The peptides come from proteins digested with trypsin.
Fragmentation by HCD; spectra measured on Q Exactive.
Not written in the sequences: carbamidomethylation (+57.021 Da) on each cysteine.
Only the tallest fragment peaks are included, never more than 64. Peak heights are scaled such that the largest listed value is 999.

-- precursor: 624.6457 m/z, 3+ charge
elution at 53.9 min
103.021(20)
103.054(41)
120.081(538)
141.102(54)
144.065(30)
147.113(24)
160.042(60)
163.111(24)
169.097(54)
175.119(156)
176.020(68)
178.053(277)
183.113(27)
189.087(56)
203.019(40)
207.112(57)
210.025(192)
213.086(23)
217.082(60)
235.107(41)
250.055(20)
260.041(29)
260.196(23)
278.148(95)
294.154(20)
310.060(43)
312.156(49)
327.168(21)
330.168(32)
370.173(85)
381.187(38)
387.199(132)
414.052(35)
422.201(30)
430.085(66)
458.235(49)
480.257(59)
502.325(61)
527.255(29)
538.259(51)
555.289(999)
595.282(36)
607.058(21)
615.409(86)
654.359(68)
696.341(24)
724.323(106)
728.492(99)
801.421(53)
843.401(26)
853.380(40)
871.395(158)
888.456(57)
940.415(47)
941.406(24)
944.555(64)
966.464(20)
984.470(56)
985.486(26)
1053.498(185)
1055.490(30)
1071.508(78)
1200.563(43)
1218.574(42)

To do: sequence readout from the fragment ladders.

Precursor at m/z 624.6457 and 3+, hence neutral mass 1870.915 Da.

y ladder, read from the C-terminal end, beginning with water plus a proton (19.018):
y1 175.119: +156.101 = R
y3 387.199: +212.080 = a gap that fits D + P (order open)
y4 458.235: +71.036 = A
y5 555.289: +97.054 = P
y6 654.359: +99.070 = V
y7 801.421: +147.062 = F
y8 888.456: +87.035 = S
From the final y ion to the full peptide (MH+): 983.47 = a gap that this step does not resolve

Series: b; read from: N-terminus; start: a proton (1.007):
b(n) 381.187: +380.180 = a gap that this step does not resolve
b(n) 480.257: +99.070 = V
b(n) 595.282: +115.025 = D
b(n) 724.323: +129.041 = E
b(n) 871.395: +147.072 = F
b(n) 984.470: +113.075 = L/I
b(n) 1071.508: +87.038 = S
b(n) 1218.574: +147.066 = F

Putting the steps together: {380.180}VDEFLSFVPA{212.080}R. This is not a full sequence. I and L are not distinguished.

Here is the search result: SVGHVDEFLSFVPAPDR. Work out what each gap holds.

SVGH accounts for the 380.180 gap (calc. 380.181).
PD accounts for the 212.080 gap (calc. 212.080).
Its calculated mass is 1870.921 Da, and the precursor gives 1870.915.

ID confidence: 0.99
Assignments:
y1 175.119
y3 387.199
y4 458.235
y5 555.289
y5^2 278.148
y6 654.359
y7 801.421
y8 888.456
b4 381.187
b5 480.257
b6 595.282
b7 724.323
b8 871.395
b9 984.470
b10 1071.508
b11 1218.574
y3-NH3 370.173
y5-NH3 538.259
b2-H2O 169.097
b8-H2O 853.380
b9-H2O 966.464
b10-H2O 1053.498
b10-H2O^2 527.255
b11-H2O 1200.563
a8 843.401
internal-SF-CO 207.112
internal-PD 213.086
internal-SF 235.107
internal-VGH 294.154
immonium F 120.081